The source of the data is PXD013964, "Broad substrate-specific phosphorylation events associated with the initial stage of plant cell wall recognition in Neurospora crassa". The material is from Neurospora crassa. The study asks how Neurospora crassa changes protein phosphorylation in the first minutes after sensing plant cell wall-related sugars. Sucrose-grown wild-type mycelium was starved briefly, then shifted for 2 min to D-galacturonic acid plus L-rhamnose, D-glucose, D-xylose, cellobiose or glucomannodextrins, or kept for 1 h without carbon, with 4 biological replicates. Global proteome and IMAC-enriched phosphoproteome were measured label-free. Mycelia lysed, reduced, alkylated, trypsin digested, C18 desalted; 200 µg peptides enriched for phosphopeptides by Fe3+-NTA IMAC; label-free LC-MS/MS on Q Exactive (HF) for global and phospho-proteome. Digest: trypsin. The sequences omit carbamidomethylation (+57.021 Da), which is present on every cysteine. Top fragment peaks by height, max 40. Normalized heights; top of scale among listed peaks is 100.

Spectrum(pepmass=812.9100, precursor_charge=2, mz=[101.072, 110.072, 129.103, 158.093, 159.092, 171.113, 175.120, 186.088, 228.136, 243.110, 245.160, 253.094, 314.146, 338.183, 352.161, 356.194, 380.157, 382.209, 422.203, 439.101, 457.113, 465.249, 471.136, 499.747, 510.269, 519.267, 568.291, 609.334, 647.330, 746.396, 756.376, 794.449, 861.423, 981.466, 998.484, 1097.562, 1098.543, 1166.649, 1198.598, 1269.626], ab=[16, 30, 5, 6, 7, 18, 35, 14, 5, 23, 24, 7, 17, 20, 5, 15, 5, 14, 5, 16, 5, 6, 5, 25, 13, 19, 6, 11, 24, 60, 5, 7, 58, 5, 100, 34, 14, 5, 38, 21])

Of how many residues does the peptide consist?
Number of residues: 15.

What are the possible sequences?
LGGQATVHDVQGTWR 99%

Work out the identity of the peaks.
175.120 y1 +R; 519.267 y4 +GTW; 647.330 y5 +Q; 746.396 y6 +V; 861.423 y7 +D; 998.484 y8 +H; 499.747 y8++; 1097.562 y9 +V; 1198.598 y10 +T; 1269.626 y11 +A; 756.376 y14++ +GGQ; 171.113 b2 +LG; 228.136 b3 +G; 356.194 b4 +Q; 158.093 y1-NH3; 422.203 y7-H2O++; 981.466 y8-NH3; 338.183 b4-H2O; 510.269 b6-H2O; 609.334 b7-H2O; 186.088 GQ internal; 243.110 GGQ internal; 253.094 HD internal; 314.146 GGQA internal; 352.161 VHD internal; 101.072 Imm-Q; 110.072 Imm-H; 159.092 Imm-W

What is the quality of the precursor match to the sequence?
The expected m/z is 812.9132, making the error -3.9 ppm.

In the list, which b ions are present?
b2, b3 and b4.